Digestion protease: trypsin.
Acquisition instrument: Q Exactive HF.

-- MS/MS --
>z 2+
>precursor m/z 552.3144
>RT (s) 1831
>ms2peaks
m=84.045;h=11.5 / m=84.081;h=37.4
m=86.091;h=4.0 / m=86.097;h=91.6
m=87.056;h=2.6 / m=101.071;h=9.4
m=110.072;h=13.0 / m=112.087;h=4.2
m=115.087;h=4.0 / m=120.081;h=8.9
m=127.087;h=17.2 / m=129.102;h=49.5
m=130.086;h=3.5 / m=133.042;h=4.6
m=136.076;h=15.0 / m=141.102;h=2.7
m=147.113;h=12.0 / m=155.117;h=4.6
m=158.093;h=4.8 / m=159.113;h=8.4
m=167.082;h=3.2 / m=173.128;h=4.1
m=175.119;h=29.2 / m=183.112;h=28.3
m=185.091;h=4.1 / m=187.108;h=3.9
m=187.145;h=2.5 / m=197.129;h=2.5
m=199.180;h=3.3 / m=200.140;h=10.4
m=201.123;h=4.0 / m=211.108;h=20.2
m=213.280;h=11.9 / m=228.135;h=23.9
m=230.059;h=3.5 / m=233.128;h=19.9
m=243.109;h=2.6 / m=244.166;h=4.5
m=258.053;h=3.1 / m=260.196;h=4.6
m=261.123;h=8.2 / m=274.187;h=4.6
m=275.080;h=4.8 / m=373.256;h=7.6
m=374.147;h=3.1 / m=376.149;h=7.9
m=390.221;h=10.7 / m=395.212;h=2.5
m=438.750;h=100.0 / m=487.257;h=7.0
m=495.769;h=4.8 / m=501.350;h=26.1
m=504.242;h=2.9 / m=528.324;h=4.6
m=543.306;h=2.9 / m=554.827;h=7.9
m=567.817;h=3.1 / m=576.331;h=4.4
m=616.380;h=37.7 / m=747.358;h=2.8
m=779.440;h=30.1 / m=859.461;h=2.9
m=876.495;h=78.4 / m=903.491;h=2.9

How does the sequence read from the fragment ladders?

Taking the precursor at m/z 552.3144 with its charge of 2+, we get a neutral mass of 1102.614 Da.

y series (read from the C-terminus; start 19.018, water plus a proton):
y1 175.119: +156.101 = R
y2 274.187: +99.068 = V
y3 373.256: +99.069 = V
y4 501.350: +128.094 = K
y5 616.380: +115.030 = D
y6 779.440: +163.060 = Y
y7 876.495: +97.055 = P
Subtracting the last y ion from MH+: 227.13 = maybe A + R, or L/I + N, or Q + V; order not shown

So far the sequence reads [227.13 Da]PYDKVVR, with masses in place of the unread parts.

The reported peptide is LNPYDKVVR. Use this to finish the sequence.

227.13: LN, 227.127 by calculation
The peptide's calculated mass is 1102.613 Da.

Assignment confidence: almost certain, 99%
Peak annotations: imm(K-NH3) 84.081, imm(L/I) 86.097, imm(N) 87.056, imm(R-NH3) 112.087, imm(Y) 136.076, y1-NH3 158.093, y1 175.119, a2 200.140, b2-NH3 211.108, b2 228.135, internal-PY-CO 233.128, internal-PY 261.123, y2 274.187, y3 373.256, internal-PYD 376.149, y6 2+ 390.221, y7 2+ 438.750, y8-NH3 2+ 487.257, y8 2+ 495.769, y4 501.350, internal-PYDK 504.242, prec-H2O 2+ 543.306, y5 616.380, y6 779.440, y7-NH3 859.461, y7 876.495